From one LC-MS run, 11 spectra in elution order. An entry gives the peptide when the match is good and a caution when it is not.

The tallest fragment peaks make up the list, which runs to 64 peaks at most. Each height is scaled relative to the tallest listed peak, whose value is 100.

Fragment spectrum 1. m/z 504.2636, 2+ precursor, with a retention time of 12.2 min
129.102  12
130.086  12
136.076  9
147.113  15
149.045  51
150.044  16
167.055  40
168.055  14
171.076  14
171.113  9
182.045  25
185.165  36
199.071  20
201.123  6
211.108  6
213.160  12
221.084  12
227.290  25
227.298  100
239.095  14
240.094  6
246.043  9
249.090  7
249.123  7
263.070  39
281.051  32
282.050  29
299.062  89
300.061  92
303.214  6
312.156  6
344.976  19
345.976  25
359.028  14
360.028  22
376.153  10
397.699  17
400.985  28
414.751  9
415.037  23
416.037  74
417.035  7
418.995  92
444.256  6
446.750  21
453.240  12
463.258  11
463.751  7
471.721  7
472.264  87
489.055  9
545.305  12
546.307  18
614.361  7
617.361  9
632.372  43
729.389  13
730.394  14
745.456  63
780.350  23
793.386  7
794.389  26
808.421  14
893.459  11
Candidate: DM[Oxidation]LESIRK [fairly confident, 85%]; alternatively none of these [doubtful, 15%]
Molecular formula: C41H74N12O15S
Explained intensity: 23%
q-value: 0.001
Neutral mass: 1006.513 Da
Order not fixed by the main ion series: E4-I6
Peak labels: 129.10 y1-H2O | 130.09 y1-NH3 | 147.11 y1 | 199.07 b2-CH4SO | 263.07 b2 | 303.21 y2 | 312.16 b3-CH4SO | 376.15 b3 | 414.75 y7-CH4SO 2+ | 446.75 y7 2+ | 472.26 parent-CH4SO 2+ | 614.36 y5-H2O | 632.37 y5 | 745.46 y6

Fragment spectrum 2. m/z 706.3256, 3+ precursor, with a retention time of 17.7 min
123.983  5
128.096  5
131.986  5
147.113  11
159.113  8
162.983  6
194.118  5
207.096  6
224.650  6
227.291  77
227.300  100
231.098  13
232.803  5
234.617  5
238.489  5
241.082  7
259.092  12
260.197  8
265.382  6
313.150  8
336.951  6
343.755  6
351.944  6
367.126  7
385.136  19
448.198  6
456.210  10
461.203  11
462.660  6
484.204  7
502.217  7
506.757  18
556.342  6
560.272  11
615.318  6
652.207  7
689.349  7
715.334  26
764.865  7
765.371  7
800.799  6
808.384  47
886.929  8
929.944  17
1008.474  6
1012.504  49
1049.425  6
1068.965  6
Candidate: EESGVSVSN[Deamidated]SQPTNESHSIK [tentative, 60%]; alternatively EESGVSVSNSQ[Deamidated]PTNESHSIK [doubtful, 25%]; alternatively none of these [doubtful, 15%]
The fragments leave the site open.
Neutral mass: 2115.955 Da
Peak labels, assuming the first: 147.11 y1 | 231.10 a2 | 241.08 b2-H2O | 259.09 b2 | 260.20 y2 | 313.15 internal SQP | 385.14 b4-H2O | 484.20 b5-H2O | 502.22 b5 | 506.76 y9 2+ | 715.33 y13 2+ | 764.87 y14 2+ | 765.37 y14 2+ M+1 | 808.38 y15 2+ | 929.94 y18 2+ | 1012.50 y9

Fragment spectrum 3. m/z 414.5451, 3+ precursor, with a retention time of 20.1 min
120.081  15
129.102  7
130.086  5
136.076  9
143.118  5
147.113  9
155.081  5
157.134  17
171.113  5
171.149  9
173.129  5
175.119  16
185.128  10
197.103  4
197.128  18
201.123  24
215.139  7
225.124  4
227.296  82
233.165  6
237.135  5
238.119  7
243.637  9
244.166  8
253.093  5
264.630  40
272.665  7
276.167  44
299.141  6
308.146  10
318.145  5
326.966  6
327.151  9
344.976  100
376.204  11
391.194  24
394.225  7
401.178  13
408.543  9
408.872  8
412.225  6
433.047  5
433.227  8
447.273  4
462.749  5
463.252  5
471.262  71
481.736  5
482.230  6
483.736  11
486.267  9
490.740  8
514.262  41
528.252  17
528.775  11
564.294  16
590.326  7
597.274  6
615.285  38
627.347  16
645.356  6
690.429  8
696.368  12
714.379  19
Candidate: DREIISHDTR [confident, 99%]
Molecular formula: C50H84N18O19
Explained intensity: 38%
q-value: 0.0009
Neutral mass: 1240.613 Da
Order not fixed by the main ion series: R2-E3
Peak labels: 175.12 y1 | 264.63 y4 2+ | 276.17 y2 | 299.14 y5-H2O 2+ | 308.15 y5 2+ | 376.20 y9 3+ | 391.19 y3 | 401.18 b3 | 408.54 parent-H2O 3+ | 408.87 parent-NH3 3+ | 412.23 y7-H2O 2+ | 483.74 b8 2+ | 486.27 a4 | 514.26 b4 | 528.25 y4 | 597.27 y5-H2O | 615.29 y5 | 627.35 b5 | 696.37 b6-H2O | 714.38 b6

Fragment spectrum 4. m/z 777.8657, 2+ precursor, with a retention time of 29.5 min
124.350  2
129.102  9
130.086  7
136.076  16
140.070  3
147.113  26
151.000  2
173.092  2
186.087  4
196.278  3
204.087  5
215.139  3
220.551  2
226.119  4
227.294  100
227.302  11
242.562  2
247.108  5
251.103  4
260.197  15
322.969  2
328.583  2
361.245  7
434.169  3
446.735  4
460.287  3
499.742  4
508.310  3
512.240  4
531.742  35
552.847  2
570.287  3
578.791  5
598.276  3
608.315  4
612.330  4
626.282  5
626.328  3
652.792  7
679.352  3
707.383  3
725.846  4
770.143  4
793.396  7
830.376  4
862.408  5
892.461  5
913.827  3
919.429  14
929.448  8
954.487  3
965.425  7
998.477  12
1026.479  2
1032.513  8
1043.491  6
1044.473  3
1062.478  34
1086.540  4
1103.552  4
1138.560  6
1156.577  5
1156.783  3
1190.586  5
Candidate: YSNSALGHVNC[Trioxidation]TIK [fairly confident, 90%]
Molecular formula: C64H103N19O24S
Explained intensity: 30%
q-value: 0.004
Neutral mass: 1553.717 Da
Order not fixed by the main ion series: Y1-S2
Peak labels: 129.10 y1-H2O | 130.09 y1-NH3 | 136.08 imm(Y) | 147.11 y1 | 251.10 b2 | 260.20 y2 | 361.25 y3 | 434.17 b4-H2O | 512.24 y4 | 626.28 y5 | 830.38 b8 | 862.41 y7 | 919.43 y8 | 929.45 b9 | 1032.51 y9 | 1043.49 b10 | 1103.55 y10 | 1190.59 y11

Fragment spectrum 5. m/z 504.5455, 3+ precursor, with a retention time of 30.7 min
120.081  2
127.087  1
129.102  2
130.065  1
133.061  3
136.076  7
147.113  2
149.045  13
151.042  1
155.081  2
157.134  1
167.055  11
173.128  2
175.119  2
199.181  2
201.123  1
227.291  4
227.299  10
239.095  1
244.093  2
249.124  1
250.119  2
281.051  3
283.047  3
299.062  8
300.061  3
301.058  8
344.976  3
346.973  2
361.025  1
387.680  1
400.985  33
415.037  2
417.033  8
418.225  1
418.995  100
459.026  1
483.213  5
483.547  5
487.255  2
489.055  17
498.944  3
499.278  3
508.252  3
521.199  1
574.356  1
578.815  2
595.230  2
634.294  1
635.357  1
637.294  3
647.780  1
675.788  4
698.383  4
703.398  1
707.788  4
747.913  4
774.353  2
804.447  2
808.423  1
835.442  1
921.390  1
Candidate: PGGDTYM[Oxidation]HEGFER [fairly confident, 90%]
Molecular formula: C64H90N18O23S
Explained intensity: 13%
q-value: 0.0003
Neutral mass: 1510.615 Da
Order not fixed by the main ion series: G3-Y6, G10-E12
Peak labels: 120.08 imm(F) | 127.09 a2 | 136.08 imm(Y) | 155.08 b2 | 175.12 y1 | 387.68 y6 2+ | 483.21 parent-CH4SO 3+ | 483.55 parent-CH4SO 3+ M+1 | 508.25 y4 | 637.29 y5 | 675.79 y12-CH4SO 2+ | 707.79 y12 2+ | 774.35 y6 | 921.39 y7

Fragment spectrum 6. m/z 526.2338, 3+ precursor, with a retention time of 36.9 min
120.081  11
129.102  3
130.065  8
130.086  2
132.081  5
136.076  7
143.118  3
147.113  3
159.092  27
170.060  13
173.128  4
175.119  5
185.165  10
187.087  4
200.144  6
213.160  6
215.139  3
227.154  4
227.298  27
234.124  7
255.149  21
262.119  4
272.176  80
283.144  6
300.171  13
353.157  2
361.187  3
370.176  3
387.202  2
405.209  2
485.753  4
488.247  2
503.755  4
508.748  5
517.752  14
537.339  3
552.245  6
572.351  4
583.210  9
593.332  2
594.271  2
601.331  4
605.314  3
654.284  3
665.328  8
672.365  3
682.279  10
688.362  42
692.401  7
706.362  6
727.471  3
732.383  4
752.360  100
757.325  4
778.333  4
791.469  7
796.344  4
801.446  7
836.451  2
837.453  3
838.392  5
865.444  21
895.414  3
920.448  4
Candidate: HGTDDGVVW[Oxidation]M[Oxidation]NWK [doubtful, 35%]; alternatively none of these [leaning, 65%]
Neutral mass: 1575.680 Da
Peak labels: 129.10 y1-H2O | 130.09 y1-NH3 | 147.11 y1 | 159.09 imm(W) | 583.21 b6 | 594.27 y4 | 654.28 a7 | 682.28 b7 | 796.34 y5 | 895.41 y6

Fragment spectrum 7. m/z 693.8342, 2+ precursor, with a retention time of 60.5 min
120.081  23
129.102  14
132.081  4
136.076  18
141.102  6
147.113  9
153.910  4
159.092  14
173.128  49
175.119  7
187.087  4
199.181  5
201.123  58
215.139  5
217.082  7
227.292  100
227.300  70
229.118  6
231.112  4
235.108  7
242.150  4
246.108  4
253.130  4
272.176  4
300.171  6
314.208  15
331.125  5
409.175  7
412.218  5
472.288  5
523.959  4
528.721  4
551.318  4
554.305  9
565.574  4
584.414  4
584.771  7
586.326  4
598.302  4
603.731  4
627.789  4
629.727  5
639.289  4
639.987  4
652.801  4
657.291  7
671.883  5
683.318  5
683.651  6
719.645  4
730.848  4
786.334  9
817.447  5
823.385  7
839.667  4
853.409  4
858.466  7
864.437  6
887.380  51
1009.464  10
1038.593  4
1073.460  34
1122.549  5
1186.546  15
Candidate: SLLWTETFM[Oxidation]N[Deamidated]K [confident, 99%]
Molecular formula: C63H95N13O20S
Explained intensity: 48%
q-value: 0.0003
Neutral mass: 1385.654 Da
Order not fixed by the main ion series: S1-L2, T7-F8, M9-N10
Peak labels: 120.08 imm(F) | 129.10 y1-H2O | 147.11 y1 | 159.09 imm(W) | 173.13 a2 | 201.12 b2 | 272.18 internal LW-CO | 300.17 internal LW | 314.21 b3 | 409.18 y3 | 528.72 y8-NH3 2+ | 584.77 y9-H2O 2+ | 657.29 y5 | 786.33 y6 | 823.39 y7-CH4SO | 887.38 y7 | 1009.46 y8-CH4SO | 1073.46 y8 | 1122.55 y9-CH4SO | 1186.55 y9

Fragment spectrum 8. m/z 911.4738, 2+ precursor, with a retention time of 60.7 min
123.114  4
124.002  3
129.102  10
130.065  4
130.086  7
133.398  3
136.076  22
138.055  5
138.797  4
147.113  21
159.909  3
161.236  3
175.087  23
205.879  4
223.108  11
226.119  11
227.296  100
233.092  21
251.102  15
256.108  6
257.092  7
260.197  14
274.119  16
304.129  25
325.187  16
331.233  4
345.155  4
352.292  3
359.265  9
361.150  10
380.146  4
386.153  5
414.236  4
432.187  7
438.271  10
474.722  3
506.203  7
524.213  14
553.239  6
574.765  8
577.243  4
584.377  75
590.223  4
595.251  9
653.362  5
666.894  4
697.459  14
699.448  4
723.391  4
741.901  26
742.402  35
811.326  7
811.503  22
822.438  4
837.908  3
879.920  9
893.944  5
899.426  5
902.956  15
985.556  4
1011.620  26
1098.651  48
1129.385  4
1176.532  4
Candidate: YSAW[Oxidation]AESVTNLPQVIK [leaning, 75%]; alternatively none of these [doubtful, 25%]
Neutral mass: 1820.933 Da
Peak labels: 129.10 y1-H2O | 130.09 y1-NH3 | 136.08 imm(Y) | 147.11 y1 | 223.11 a2 | 226.12 internal PQ | 233.09 b2-H2O | 251.10 b2 | 260.20 y2 | 274.12 internal AW[Oxidation] | 304.13 b3-H2O | 325.19 internal NLP | 345.16 internal AW[Oxidation]A | 359.27 y3 | 361.15 internal SAW[Oxidation] | 432.19 internal SAW[Oxidation]A | 438.27 internal LPQV | 506.20 b4-H2O | 524.21 b4 | 577.24 b5-H2O | 584.38 y5 | 595.25 b5 | 697.46 y6 | 741.90 y13-H2O 2+ | 742.40 y13-H2O 2+ M+1 | 811.33 b7 | 811.50 y7 | 902.96 parent-NH3 2+ | 1011.62 y9 | 1098.65 y10

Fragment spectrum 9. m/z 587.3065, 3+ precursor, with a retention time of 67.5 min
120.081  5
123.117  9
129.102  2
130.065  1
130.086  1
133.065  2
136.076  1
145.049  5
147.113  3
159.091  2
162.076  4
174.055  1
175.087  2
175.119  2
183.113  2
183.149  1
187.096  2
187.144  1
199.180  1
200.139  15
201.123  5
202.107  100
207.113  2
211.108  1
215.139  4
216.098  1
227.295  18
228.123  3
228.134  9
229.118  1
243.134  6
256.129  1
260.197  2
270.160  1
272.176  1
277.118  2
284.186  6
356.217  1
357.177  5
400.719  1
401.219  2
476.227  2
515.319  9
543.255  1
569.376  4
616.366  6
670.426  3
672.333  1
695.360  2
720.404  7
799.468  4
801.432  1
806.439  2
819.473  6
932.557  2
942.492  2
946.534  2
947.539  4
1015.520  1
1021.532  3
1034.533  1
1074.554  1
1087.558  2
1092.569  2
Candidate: NLEWIAGGTW[Oxidation]TPSALK [doubtful, 30%]; alternatively none of these [leaning, 70%]
Neutral mass: 1758.898 Da
Peak labels: 129.10 y1-H2O | 130.09 y1-NH3 | 147.11 y1 | 159.09 imm(W) | 200.14 a2 | 201.12 y4-NH3 2+ | 211.11 b2-NH3 | 216.10 internal GGT | 228.13 b2 | 256.13 internal PSA | 260.20 y2 | 357.18 b3 | 400.72 y7-H2O 2+ | 515.32 y5 | 543.26 b4 | 616.37 y6 | 1015.52 y10-H2O

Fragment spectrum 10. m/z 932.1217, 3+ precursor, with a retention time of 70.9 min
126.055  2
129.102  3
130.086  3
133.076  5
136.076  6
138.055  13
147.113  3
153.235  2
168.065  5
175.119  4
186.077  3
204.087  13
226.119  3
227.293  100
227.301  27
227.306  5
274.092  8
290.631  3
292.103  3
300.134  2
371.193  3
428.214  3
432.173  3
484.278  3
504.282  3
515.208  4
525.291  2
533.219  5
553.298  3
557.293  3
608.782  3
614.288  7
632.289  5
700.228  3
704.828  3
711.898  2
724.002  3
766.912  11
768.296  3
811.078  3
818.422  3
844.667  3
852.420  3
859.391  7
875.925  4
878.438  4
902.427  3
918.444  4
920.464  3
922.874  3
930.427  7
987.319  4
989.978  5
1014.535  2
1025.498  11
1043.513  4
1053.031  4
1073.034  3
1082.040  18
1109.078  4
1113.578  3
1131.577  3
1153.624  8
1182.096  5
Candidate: STQDTVIALDALSAYW[Oxidation]IASHTTEER [tentative, 40%]; alternatively none of these [tentative, 60%]
Neutral mass: 2793.343 Da
Peak labels: 136.08 imm(Y) | 175.12 y1 | 371.19 internal ALDA | 432.17 b4 | 515.21 b5-H2O | 533.22 b5 | 632.29 b6 | 704.83 y11 2+ | 859.39 y7 | 875.93 y15 2+ | 930.43 y8 | 989.98 y17 2+ | 1025.50 y18 2+ | 1043.51 y9 | 1073.03 y19-H2O 2+ | 1082.04 y19 2+ | 1131.58 y20 2+ | 1182.10 y21 2+

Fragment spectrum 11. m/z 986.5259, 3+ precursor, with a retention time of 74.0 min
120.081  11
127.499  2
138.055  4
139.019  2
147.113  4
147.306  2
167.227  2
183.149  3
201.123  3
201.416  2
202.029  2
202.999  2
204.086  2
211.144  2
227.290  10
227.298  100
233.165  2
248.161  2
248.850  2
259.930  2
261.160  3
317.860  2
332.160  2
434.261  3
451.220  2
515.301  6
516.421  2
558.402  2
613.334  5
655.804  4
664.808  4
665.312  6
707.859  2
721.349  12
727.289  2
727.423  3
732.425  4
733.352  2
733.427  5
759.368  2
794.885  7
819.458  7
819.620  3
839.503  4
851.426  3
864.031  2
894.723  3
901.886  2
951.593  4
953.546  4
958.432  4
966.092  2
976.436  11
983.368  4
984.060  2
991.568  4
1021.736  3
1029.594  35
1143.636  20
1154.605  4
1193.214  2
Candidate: YSVTGPGADQPPTGIFIINPISGQLSVTK [fairly confident, 90%]
Molecular formula: C134H213N33O42
Explained intensity: 33%
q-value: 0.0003
Neutral mass: 2956.556 Da
Order not fixed by the main ion series: Y1-T4, G5-A8, D9-Q10, P11-I18, P20-I21, G23-L25, S26-V27
Peak labels: 120.08 imm(F) | 147.11 y1 | 248.16 y2 | 332.16 b3-H2O | 434.26 y4 | 451.22 b4 | 515.30 y10 2+ | 613.33 internal PPTGIF | 732.43 y7 | 733.35 b8 | 819.46 y8 | 958.43 b10-H2O | 976.44 b10 | 991.57 y19 2+ | 1029.59 y10 | 1143.64 y11

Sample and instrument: Biological source: Homo sapiens. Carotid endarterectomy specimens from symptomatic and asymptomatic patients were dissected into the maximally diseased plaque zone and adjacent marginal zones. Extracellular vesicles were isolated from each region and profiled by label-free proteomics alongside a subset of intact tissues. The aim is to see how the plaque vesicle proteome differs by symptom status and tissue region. The digesting enzyme was trypsin. Measured on Orbitrap Exploris 480 (HCD).